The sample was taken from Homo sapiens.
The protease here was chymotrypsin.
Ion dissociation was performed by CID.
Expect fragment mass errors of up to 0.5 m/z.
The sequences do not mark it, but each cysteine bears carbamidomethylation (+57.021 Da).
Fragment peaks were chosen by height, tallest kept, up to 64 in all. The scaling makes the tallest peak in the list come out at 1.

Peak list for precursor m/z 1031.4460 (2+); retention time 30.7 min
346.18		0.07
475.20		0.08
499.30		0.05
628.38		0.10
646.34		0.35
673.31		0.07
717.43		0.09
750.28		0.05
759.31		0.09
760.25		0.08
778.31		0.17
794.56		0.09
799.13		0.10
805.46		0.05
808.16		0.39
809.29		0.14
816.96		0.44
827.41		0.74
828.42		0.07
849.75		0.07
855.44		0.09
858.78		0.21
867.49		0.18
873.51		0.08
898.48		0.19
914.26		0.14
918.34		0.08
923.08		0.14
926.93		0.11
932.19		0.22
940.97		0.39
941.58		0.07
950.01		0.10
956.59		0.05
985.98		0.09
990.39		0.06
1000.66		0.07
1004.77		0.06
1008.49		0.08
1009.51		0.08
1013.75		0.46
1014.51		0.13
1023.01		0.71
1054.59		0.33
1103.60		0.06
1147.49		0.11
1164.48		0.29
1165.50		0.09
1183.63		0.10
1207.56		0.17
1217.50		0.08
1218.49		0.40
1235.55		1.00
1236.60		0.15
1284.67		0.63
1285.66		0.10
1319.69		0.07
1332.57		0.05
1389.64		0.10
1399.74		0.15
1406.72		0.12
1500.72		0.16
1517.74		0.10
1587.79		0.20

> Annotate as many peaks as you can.
mz,ion
673.31,y5
827.41,y7
898.48,y8
1054.59,y9
1183.63,y10
1284.67,y11
1399.74,y12
1500.72,y13
1587.79,y14
794.56,y14++
923.08,y16++
346.18,b3
475.20,b4
778.31,b7
1008.49,b9
1164.48,b10
1235.55,b11
1332.57,b12
1389.64,b13
1517.74,b14
816.96,b15++
867.49,b16++
940.97,b17++
646.34,b6-NH3
990.39,b9-H2O
1147.49,b10-NH3
1217.50,b11-H2O
1218.49,b11-NH3
750.28,a7
1207.56,a11
828.42,y7 M+1
1165.50,b10 M+1
1236.60,b11 M+1
1285.66,y11 M+1

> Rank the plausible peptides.
CGQESTDTERAPGKDTFY (99%)

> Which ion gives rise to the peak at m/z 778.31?
At m/z 778.31: b7, corresponding to the first 7 residues (CGQESTD), charge 1+.

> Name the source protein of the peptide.
Mannan-binding lectin serine protease 2 (MASP2, O00187), residues 90 to 107.